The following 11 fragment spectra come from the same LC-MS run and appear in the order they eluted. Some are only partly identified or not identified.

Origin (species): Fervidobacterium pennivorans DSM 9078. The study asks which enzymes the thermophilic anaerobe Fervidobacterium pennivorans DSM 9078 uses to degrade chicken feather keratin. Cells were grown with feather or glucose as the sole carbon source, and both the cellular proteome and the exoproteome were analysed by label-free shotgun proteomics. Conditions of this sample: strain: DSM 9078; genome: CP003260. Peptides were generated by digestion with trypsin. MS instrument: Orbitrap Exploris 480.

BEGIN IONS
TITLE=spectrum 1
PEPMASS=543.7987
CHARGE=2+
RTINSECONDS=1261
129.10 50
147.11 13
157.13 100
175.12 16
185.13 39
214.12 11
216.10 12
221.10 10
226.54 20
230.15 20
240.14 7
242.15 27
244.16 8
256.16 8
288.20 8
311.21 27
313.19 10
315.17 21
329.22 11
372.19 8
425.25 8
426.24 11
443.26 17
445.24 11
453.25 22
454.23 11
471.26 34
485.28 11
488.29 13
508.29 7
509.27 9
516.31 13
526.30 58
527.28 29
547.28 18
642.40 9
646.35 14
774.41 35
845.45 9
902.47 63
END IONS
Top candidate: AIGAGAVNQASK
Estimated confidence: secure
Specificity: one end was not made by the enzyme
Residues whose order the peaks leave open: A1-I2, G5-A6, N8-S11
Fragment annotation: y1-18 129.10, y1 147.11, a2 157.13, b2 185.13, internal-VN 214.12, b3 242.15, b4 313.19, y6-17^2 315.17, y5 547.28, y6 646.35, y8 774.41, y9 845.45, y10 902.47

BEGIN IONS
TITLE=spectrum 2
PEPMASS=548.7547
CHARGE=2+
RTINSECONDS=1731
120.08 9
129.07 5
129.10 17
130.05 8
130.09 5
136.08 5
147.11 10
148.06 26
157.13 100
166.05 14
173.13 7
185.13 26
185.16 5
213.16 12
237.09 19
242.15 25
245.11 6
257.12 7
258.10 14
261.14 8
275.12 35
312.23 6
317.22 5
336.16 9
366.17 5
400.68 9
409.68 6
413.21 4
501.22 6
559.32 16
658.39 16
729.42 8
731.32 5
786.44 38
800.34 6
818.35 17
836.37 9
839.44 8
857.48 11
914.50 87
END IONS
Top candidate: HHPEFTSIE
Estimated confidence: secure
Specificity: one end was not made by the enzyme
Residues whose order the peaks leave open: P3-E4, F5-S7
Fragment annotation: imm(F) 120.08, y1-18 130.05, y1 148.06, y2 261.14, b2 275.12, b6-18^2 366.17, b7-18^2 409.68, b4 501.22, b6-18 731.32, b7-18 818.35, b7 836.37

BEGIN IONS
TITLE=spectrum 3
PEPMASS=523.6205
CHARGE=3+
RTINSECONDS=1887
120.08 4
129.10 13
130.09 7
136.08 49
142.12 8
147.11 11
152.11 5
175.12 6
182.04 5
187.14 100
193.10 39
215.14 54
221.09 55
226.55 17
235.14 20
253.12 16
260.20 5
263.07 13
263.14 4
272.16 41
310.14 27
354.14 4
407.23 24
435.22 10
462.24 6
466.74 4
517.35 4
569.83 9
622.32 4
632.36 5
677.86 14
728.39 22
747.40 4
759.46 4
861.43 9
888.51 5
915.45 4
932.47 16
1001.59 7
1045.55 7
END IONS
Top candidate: LTSEHLEKEELLK
Estimated confidence: secure
Specificity: one end was not made by the enzyme
Residues whose order the peaks leave open: S3-E4, K8-E10
Fragment annotation: y1-18 129.10, y1-17 130.09, y1 147.11, y3^2 187.14, b2 215.14, y2 260.20, internal-SEH 354.14, y9^2 569.83, y11^2 677.86, y12^2 728.39, y6 759.46, y7 888.51, y8 1001.59

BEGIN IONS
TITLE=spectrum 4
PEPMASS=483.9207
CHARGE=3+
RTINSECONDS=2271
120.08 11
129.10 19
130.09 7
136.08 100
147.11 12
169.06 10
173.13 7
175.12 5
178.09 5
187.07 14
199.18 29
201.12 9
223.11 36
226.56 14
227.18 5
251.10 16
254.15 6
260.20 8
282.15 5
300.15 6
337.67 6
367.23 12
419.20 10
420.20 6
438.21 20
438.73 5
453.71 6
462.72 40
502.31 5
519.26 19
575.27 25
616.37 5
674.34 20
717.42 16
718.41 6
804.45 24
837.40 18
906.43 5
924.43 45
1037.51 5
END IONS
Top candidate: EGLIISYVHHN(-nh3)GK
Estimated confidence: favoured
Fragment annotation: y1-18 129.10, y1-17 130.09, imm(Y) 136.08, y1 147.11, b2-18 169.06, internal-IS-28 173.13, b2 187.07, internal-LI-28 199.18, internal-IS 201.12, internal-SY-28 223.11, internal-LI 227.18, internal-SY 251.10, b3-18 282.15, b3 300.15, y6^2 337.67, y7^2 419.20, y4-18 420.20, y4 438.21, y8-18^2 453.71, y8^2 462.72, y9^2 519.26, y5 575.27, y6 674.34, y7 837.40, y8-18 906.43, y8 924.43, y9 1037.51

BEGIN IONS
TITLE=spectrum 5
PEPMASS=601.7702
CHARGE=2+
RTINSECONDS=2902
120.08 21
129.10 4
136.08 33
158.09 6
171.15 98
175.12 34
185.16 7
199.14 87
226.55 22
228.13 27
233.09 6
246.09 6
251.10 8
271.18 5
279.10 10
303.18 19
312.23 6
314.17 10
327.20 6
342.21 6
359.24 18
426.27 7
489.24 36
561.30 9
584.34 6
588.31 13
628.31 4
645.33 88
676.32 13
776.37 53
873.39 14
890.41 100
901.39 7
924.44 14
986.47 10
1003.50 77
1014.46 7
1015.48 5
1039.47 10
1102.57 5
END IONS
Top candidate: YDFTDETGVR
Estimated confidence: probable
Specificity: one end was not made by the enzyme
Residues whose order the peaks leave open: F3-T4, E6-V9
Fragment annotation: imm(F) 120.08, imm(Y) 136.08, y1-17 158.09, y1 175.12, a2 251.10, b2 279.10, y5 561.30, y6 676.32, y8 924.44, y9 1039.47

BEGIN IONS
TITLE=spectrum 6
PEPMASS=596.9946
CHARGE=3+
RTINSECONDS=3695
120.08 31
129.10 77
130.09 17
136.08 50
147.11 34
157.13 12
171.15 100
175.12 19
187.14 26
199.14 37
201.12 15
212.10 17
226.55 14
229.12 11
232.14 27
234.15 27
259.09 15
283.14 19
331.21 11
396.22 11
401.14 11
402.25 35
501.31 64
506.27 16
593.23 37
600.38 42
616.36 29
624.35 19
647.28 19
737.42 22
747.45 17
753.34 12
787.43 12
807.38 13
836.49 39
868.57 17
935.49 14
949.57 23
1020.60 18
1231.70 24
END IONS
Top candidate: VVEETPNAIVIFKDSK
Estimated confidence: secure
Specificity: one end was not made by the enzyme
Residues whose order the peaks leave open: E3-T5, P6-N7, I11-D14
Fragment annotation: imm(F) 120.08, y1-18 129.10, y1-17 130.09, y1 147.11, a2 171.15, b2 199.14, y2 234.15, internal-PNA 283.14, internal-PNAI 396.22, y11^2 616.36, y6 737.42, y7 836.49, y8 949.57, y9 1020.60, y11 1231.70

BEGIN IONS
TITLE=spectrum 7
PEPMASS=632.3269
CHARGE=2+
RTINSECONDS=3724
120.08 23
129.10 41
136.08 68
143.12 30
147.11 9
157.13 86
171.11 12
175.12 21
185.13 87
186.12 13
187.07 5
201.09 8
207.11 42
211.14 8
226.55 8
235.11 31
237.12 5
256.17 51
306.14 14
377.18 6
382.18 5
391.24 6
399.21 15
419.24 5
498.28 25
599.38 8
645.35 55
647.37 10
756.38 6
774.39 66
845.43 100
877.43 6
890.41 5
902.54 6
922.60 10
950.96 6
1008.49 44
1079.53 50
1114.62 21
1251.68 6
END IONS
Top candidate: AIAYAEFVH(ox)AR
Estimated confidence: favoured
Fragment annotation: imm(F) 120.08, imm(Y) 136.08, a2 157.13, y1 175.12, b2 185.13, internal-AE 201.09, internal-AY-28 207.11, internal-AY 235.11, b3 256.17, internal-AYA 306.14, y3-17 382.18, y3 399.21, y4 498.28, y5 645.35, y6-18 756.38, y6 774.39, y7 845.43, y8 1008.49, y9 1079.53

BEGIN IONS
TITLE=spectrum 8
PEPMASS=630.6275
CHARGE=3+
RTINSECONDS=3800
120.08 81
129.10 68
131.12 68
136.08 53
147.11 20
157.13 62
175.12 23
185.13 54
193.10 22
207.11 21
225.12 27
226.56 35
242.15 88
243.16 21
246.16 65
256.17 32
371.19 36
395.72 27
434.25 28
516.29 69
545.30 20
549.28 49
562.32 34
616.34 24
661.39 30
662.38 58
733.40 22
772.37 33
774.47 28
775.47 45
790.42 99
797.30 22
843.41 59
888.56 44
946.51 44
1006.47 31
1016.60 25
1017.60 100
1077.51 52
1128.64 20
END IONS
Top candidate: C(pyrocam)KTTC(cam)YFGVGAIDKMR
Estimated confidence: favoured
Fragment annotation: imm(F) 120.08, imm(Y) 136.08, y1 175.12, internal-GAI 242.15, y7^2 395.72, y3 434.25, y4 549.28, y6 733.40, y7 790.42, b6 797.30, y9 946.51

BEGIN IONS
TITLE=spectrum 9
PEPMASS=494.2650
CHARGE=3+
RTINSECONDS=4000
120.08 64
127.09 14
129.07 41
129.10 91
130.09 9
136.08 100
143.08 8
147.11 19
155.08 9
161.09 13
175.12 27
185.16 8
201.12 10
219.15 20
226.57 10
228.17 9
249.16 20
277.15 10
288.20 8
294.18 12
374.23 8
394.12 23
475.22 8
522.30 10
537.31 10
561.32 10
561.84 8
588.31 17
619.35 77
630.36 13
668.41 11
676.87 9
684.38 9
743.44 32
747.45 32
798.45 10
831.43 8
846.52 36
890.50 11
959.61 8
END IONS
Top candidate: GADDYIVKPFSIR
Estimated confidence: secure
Specificity: one end was not made by the enzyme
Residues whose order the peaks leave open: G1-A2, F10-S11
Fragment annotation: imm(F) 120.08, b2 129.07, imm(Y) 136.08, y1 175.12, internal-SI 201.12, internal-VK 228.17, internal-YI-28 249.16, internal-YI 277.15, y2 288.20, y6^2 374.23, internal-DDY 394.12, y4 522.30, y9^2 561.84, y5 619.35, y11^2 676.87, y6 747.45, y7 846.52, y8 959.61

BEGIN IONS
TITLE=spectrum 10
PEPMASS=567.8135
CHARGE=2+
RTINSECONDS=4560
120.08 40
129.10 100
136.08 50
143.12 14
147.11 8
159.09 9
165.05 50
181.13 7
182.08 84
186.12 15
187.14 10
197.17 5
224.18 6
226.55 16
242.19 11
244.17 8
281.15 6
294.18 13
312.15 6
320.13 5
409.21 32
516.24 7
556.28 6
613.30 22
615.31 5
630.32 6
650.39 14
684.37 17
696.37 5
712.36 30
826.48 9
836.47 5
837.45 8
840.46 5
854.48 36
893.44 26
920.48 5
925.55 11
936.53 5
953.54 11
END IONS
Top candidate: KIPPVDFGVY
Estimated confidence: probable
Specificity: one end was not made by the enzyme
Residues whose order the peaks leave open: K1-I2, P3-D6, F7-G8
Fragment annotation: imm(F) 120.08, imm(Y) 136.08, y1 182.08, b2-18 224.18, b2 242.19, y2 281.15, internal-PPV 294.18, internal-PVD 312.15, internal-DFG 320.13, internal-PPVD 409.21, internal-PVDFG 516.24, internal-PPVDF 556.28, internal-PPVDFG 613.30, internal-PVDFGV 615.31, b6 650.39, a8 826.48, b8-18 836.47, b8-17 837.45, b8 854.48, y8 893.44, a9 925.55, b9 953.54

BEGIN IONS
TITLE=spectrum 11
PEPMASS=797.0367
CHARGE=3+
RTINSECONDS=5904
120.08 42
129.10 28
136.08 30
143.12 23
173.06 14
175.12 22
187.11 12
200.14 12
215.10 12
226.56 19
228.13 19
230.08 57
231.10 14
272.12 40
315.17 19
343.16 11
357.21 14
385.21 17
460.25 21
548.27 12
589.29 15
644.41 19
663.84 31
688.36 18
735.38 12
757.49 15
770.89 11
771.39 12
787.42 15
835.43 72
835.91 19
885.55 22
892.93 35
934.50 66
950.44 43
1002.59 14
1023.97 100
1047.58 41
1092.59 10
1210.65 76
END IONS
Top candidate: DGGIFDDEVDISYFENEIRR
Estimated confidence: probable
Specificity: one end was not made by the enzyme
Residues whose order the peaks leave open: D1-G2, D7-E8, V9-D10, I11-R19
Fragment annotation: imm(F) 120.08, imm(Y) 136.08, b2 173.06, y1 175.12, internal-VD-28 187.11, internal-VD 215.10, internal-GGI 228.13, b3 230.08, a4 315.17, b4 343.16, y10^2 663.84, y12^2 770.89, y12^2 iso1 771.39, y14^2 892.93, y15^2 950.44, y16^2 1023.97